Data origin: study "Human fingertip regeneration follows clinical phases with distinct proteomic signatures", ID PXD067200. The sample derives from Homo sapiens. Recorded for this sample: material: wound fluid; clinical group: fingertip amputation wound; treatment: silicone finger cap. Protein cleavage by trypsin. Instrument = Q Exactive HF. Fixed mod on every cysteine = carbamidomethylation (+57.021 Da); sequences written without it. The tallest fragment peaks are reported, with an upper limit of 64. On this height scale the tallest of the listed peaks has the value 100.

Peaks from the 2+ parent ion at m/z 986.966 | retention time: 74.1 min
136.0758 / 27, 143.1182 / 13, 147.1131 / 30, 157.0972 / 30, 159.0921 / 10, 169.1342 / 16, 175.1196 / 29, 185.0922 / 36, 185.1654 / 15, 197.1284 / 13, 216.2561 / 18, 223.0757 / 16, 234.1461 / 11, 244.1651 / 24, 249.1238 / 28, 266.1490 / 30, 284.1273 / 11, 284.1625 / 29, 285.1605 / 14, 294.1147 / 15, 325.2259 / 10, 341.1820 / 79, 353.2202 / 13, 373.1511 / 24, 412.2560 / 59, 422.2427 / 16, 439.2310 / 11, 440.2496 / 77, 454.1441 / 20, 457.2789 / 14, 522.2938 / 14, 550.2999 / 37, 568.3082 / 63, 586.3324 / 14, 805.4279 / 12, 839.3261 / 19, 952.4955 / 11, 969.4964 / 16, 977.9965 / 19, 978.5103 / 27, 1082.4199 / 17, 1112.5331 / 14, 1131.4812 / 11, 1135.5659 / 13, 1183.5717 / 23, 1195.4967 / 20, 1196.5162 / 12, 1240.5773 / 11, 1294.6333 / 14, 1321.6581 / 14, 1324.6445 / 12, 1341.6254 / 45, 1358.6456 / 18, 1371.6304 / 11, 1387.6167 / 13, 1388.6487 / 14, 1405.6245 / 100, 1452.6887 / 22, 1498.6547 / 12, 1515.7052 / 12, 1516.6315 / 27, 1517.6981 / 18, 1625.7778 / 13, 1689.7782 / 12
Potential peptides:
* SPVGVQPILNEHTFCAGM[Oxidation] (confidence 99%)
Mods: oxidation on M18 | Calculated mass: 1971.9183 Da | Explained intensity: 58% | Cleavages seen: 11 of 17 | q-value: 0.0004 | Protein: Haptoglobin (HP, P00738) | Protein positions: 326-343 | Measured neutral mass: 1971.917 Da | Peptide ends: one end was not made by the enzyme
Peak identities: 157.10 = a2 | 169.13 = internal PV-CO | 185.09 = b2 | 197.13 = internal PV | 223.08 = y2 | 249.12 = internal TF | 266.15 = b3-H2O | 284.16 = b3 | 294.11 = y3 | 341.18 = b4 | 353.22 = internal PVGV | 412.26 = a5 | 422.24 = b5-H2O | 440.25 = b5 | 454.14 = y4 | 550.30 = b6-H2O | 568.31 = b6 | 839.33 = y7 | 1082.42 = y9 | 1195.50 = y10 | 1341.63 = y12-CH4SO | 1387.62 = y12-H2O | 1405.62 = y12 | 1516.63 = y13-NH3 | 1625.78 = y15-CH4SO | 1689.78 = y15